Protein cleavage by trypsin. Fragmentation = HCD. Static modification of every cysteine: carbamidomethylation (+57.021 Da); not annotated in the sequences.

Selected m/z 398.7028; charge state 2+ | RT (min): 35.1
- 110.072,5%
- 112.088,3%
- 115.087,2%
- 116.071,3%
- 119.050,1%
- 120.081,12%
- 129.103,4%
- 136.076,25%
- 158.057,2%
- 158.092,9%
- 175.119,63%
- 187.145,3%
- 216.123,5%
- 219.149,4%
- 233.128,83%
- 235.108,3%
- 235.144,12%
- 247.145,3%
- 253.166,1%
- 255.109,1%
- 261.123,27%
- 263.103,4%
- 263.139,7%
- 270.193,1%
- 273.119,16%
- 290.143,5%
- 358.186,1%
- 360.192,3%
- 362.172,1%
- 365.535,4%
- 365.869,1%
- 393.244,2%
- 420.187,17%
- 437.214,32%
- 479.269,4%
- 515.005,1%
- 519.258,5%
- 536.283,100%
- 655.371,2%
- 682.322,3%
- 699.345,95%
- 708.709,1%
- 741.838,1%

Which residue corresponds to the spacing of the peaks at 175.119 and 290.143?
Subtraction gives 115.024, which matches the residue mass of aspartate (D) (115.027).

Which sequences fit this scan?
#1 PYVFDR: almost certain

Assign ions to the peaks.
112.088 is immonium R-NH3; 120.081 is immonium F; 136.076 is immonium Y; 158.092 is y1-NH3; 175.119 is y1; 219.149 is VF-CO internal; 233.128 is a2; 235.108 is FD-CO internal; 235.144 is YV-CO internal; 247.145 is VF internal; 261.123 is b2; 263.103 is FD internal; 263.139 is YV internal; 273.119 is y2-NH3; 290.143 is y2; 360.192 is b3; 362.172 is VFD internal; 420.187 is y3-NH3; 437.214 is y3; 519.258 is y4-NH3; 536.283 is y4; 682.322 is y5-NH3; 699.345 is y5

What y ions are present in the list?
y1, y2, y3, y4 and y5.

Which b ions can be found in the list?
b2 and b3.